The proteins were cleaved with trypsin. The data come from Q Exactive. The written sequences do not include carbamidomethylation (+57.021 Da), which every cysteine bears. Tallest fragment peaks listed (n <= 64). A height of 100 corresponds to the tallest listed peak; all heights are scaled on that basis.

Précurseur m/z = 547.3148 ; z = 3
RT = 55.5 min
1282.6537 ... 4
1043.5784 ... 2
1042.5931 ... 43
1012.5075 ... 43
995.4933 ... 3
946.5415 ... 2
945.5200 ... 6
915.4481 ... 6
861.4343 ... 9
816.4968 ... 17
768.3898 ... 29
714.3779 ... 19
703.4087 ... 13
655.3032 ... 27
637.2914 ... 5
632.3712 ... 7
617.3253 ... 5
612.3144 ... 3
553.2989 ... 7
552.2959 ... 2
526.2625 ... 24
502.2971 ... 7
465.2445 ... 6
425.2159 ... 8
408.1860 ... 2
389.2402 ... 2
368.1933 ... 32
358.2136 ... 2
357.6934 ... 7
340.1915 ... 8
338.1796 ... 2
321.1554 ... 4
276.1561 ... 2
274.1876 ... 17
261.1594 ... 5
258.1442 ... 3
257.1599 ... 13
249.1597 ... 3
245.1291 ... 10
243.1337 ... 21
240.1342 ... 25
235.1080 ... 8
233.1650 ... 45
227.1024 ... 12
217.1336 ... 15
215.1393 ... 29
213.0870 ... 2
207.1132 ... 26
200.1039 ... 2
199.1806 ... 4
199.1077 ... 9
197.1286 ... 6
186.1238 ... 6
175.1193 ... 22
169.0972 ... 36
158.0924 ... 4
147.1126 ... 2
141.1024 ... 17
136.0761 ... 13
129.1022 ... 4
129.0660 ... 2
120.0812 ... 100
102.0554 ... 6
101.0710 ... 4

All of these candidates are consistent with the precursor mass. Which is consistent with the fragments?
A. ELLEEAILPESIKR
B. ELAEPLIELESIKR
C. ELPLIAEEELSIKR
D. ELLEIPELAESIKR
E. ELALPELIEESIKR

Answer: D, ELLEIPELAESIKR. Number of matched b and y ions: 3 for A, 3 for B, 3 for C, 7 for D and 3 for E.

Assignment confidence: 98%
Peaks accounted for: a1 at 102.0554; y1-NH3 at 158.0924; y1 at 175.1193; a2 at 215.1393; b2 at 243.1337; y5 at 632.3712; y6 at 703.4087; y7 at 816.4968; y8 at 945.5200; y9 at 1042.5931
Another precursor seems to contribute: FIPAAQPFLETSYR (3+), giving b2 at 261.1594; y2 at 338.1796; b3 at 358.2136; y3 at 425.2159; y4 at 526.2625; y5 at 655.3032; y6 at 768.3898; y8 at 1012.5075